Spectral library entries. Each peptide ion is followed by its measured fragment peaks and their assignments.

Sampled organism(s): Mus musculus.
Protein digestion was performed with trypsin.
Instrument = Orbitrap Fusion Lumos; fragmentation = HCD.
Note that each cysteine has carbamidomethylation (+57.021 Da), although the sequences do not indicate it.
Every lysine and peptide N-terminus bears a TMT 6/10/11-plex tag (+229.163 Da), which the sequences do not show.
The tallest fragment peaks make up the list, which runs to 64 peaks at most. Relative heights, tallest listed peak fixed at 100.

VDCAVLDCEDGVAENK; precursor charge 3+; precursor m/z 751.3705
133.043	7	imm C(cam)
133.061	4	?
173.092	3	int AE-CO
178.202	12	?
199.071	3	?
201.087	3	int AE
227.066	3	?
229.118	5	int LD
230.170	30	tag ion
262.085	3	int CE-CO
276.065	10	int DC
284.088	2	?
290.080	7	int CE
292.666	3	?
296.088	2	?
298.139	4	?
301.244	3	a1
314.099	3	?
329.238	6	b1
337.151	3	?
338.171	2	?
376.276	19	y1
387.097	3	int DCE-H2O
387.705	4	?
389.149	4	int LDC
405.107	12	int DCE
444.266	14	b2
462.129	5	int CEDG
473.292	5	y2-NH3
490.319	39	y2
513.287	5	?
520.134	5	int DCED
576.301	4	a3
577.155	3	?
584.323	2	?
601.350	6	y3-H2O
604.296	20	b3
619.361	38	y3
633.218	3	?
647.338	12	a4
672.387	3	y4-H2O
673.373	5	y4-NH3
675.333	71	b4
690.398	86	y4
746.406	17	a5
774.401	100	b5
789.466	4	y5
846.487	12	y6
859.490	4	a6
887.485	34	b6
961.514	9	y7
1002.511	41	b7
1071.532	3	?
1072.537	5	y8-H2O
1091.559	2	?
1134.547	3	a8
1162.543	5	b8
1163.544	5	b8 iso1
1291.583	3	b9
1292.587	3	b9 iso1
1406.612	4	b10
1407.613	6	b10 iso1
1463.631	7	b11
1464.634	12	b11 iso1
Reliability: very strong, 99%